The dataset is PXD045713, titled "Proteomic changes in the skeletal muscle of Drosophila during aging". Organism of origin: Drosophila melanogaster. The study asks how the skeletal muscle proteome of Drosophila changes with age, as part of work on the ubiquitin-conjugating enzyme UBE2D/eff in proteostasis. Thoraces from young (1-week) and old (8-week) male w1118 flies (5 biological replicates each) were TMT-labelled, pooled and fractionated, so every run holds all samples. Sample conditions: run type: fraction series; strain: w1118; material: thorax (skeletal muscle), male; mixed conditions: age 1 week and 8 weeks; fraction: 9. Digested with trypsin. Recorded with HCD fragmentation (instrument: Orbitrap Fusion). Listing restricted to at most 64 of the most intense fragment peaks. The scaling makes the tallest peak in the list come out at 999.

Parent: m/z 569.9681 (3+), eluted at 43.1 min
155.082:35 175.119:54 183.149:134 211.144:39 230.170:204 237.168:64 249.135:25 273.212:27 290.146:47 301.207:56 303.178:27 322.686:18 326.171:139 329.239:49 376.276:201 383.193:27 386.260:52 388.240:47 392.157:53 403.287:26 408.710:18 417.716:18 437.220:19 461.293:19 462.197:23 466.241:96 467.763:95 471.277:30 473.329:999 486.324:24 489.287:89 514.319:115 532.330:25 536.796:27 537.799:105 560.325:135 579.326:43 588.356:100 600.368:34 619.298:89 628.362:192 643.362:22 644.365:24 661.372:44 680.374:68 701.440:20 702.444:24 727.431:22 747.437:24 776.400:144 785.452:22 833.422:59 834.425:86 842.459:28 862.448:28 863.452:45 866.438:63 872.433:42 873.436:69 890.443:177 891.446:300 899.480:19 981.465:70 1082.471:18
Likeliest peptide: (tmt)-VGQNVDGETLYAGR, confident, 99%
Molecular formula: C70[13C]4H119N20[15N]O25
Monoisotopic mass: 1706.8791 Da
Error: +2.0 ppm
Cleavages seen: 12 of 13
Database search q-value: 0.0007
Order not shown by the fragments: A12-G13
Fragment ions:
* 175.119 = y1
* 230.170 = cleaved tag
* 303.178 = y3
* 329.239 = b1
* 386.260 = b2
* 466.241 = y4
* 486.324 = a3
* 514.319 = b3
* 579.326 = y5
* 600.368 = a4
* 628.362 = b4
* 680.374 = y6
* 727.431 = b5
* 842.459 = b6
* 866.438 = y8
* 899.480 = b7
* 981.465 = y9